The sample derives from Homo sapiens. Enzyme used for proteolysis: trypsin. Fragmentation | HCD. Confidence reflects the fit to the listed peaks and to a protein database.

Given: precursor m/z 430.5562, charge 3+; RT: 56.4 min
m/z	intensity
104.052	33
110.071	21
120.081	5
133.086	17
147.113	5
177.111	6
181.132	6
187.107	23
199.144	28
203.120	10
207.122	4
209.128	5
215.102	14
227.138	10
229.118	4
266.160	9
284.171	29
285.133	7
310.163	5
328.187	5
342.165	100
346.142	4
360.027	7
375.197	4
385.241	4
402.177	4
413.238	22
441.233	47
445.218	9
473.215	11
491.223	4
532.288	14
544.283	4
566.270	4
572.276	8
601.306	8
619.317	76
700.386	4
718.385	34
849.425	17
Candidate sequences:
1. [Acetyl]-ALDVMVSTFHK (prob. 99%)
Calculated mass: 1288.6486 Da
Error: -1.4 ppm
Backbone bonds with an ion: 8 of 10
Taxon: Homo sapiens
Neutral mass: 1288.647 Da
Fragment assignments:
Imm-M	104.052
Imm-H	110.071
Imm-F	120.081
y_1	147.113
int(VS)	187.107
a_2	199.144
b_2-H2O	209.128
int(DV)	215.102
b_2	227.138
int(LD)	229.118
y_2-H2O	266.160
y_2	284.171
int(FH)	285.133
y_5²⁺	310.163
int(LDV)	328.187
b_3	342.165
int(DVM)	346.142
a_4	413.238
b_4	441.233
int(STFH)	473.215
y_4	532.288
b_5	572.276
y_5-H2O	601.306
y_5	619.317
y_6	718.385
y_7	849.425